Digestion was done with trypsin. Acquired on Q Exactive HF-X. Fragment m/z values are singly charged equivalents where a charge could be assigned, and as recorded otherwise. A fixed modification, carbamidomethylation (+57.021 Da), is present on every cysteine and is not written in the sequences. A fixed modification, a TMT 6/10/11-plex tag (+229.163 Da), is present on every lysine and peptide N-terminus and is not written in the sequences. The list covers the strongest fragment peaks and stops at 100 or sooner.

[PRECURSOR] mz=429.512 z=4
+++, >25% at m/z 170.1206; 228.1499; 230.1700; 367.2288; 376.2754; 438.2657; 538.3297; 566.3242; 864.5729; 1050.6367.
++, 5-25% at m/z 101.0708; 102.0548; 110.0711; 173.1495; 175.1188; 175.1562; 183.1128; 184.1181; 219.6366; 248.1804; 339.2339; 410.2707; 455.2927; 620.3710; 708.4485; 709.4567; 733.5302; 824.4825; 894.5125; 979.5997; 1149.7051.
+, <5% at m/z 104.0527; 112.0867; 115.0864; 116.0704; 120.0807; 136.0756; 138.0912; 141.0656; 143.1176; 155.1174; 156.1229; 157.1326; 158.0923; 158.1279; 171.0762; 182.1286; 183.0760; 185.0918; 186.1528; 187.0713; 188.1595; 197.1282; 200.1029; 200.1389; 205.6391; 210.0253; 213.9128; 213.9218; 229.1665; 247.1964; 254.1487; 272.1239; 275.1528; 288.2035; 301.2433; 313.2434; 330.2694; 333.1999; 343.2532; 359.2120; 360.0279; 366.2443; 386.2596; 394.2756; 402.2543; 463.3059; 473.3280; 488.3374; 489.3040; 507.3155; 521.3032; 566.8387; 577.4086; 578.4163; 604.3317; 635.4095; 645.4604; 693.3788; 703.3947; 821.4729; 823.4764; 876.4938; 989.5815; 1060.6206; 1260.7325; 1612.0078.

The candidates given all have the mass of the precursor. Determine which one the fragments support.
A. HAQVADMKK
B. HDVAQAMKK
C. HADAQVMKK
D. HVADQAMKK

Choice A, HAQVADMKK. b and y ions with a match: 12 for A, 5 for B, 7 for C and 5 for D.

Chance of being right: 99%
Matched peaks: 376.2754 is y1 +K | 733.5302 is y2 +K | 864.5729 is y3 +M | 979.5997 is y4 +D | 1050.6367 is y5 +A | 1149.7051 is y6 +V | 367.2288 is b1 +H | 184.1181 is b1++ | 438.2657 is b2 +A | 219.6366 is b2++ | 566.3242 is b3 +Q | 333.1999 is b4++ +V | 566.8387 is y6-NH3++ | 1260.7325 is y7-NH3 | 275.1528 is b3-NH3++ | 339.2339 is a1 | 410.2707 is a2 | 538.3297 is a3 | 187.0713 is AD internal | 200.1029 is AQ internal | 489.3040 is MK internal | 604.3317 is DMK internal | 101.0708 is Q immonium | 104.0527 is M immonium | 110.0711 is H immonium | 230.1700 is intact tag